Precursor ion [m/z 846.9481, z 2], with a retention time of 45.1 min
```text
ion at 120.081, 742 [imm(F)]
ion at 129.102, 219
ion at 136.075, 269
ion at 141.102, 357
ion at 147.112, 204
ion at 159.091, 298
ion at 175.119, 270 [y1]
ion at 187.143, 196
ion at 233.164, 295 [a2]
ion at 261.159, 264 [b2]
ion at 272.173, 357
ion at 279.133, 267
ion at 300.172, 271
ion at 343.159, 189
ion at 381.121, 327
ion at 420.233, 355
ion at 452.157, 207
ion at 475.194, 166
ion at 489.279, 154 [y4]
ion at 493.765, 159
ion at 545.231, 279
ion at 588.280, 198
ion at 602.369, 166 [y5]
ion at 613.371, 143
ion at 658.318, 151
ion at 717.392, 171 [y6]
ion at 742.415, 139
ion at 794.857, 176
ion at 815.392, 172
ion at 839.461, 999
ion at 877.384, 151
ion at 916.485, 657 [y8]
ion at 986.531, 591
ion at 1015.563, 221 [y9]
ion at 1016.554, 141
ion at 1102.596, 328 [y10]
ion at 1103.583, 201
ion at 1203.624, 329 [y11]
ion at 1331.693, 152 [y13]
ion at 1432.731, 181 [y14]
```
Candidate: FLTGATSVAQDLLNSR [very strong]
Modifications: none
Mass error: -1.5 ppm
Matched intensity: 35%
Bonds covered: 10 of 15
Neutral mass: 1691.882 Da
Order taken from the database: F1-L2, G4-A5, A9-Q10, L13-S15

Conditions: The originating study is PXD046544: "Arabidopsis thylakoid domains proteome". The origin of the sample is Arabidopsis thaliana. The study maps the protein composition of thylakoid membrane domains (grana, grana margins or connecting domain, curvature, stroma lamellae) in Arabidopsis. Thylakoids were fractionated by digitonin solubilisation and differential centrifugation, and fractions were analysed by shotgun proteomics. The two runs here are a grana and a stroma lamellae fraction. Sample conditions: strain: Col-0; genotype: wild type; material: thylakoid stroma lamellae fraction. The enzyme used for digestion was trypsin. MS2 spectra: HCD, acquired on Q Exactive.